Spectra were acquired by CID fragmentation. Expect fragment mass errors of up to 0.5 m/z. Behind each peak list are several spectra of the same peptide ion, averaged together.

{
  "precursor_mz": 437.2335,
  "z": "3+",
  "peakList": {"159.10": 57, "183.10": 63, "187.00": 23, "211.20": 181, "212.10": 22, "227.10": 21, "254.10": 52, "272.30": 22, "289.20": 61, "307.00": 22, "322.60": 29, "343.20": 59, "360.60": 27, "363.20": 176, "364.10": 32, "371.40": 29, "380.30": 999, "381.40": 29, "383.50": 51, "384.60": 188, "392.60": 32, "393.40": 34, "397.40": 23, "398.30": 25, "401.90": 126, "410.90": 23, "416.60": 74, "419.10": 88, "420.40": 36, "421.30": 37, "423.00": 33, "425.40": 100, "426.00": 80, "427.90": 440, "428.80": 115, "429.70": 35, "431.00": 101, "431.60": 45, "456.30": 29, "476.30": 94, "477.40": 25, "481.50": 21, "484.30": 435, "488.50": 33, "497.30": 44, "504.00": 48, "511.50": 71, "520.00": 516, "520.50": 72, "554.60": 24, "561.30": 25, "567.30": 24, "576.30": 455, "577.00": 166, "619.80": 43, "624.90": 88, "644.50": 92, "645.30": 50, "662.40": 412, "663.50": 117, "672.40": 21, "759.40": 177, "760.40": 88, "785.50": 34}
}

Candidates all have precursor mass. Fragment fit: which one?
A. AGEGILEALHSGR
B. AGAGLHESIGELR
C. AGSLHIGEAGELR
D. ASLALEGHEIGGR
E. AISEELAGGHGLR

Choice D (ASLALEGHEIGGR). b and y ions that find a matching peak: 3 for A, 5 for B, 5 for C, 13 for D and 4 for E.

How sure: near certain
Fragment assignments: b2 159.10; b3-18 254.10; y3 289.20; b4 343.20; y7(2+) 363.20; y11(3+) 384.60; y8(2+) 427.90; b5 456.30; y9(2+) 484.30; y10(2+) 520.00; y11(2+) 576.30; y12(2+) 619.80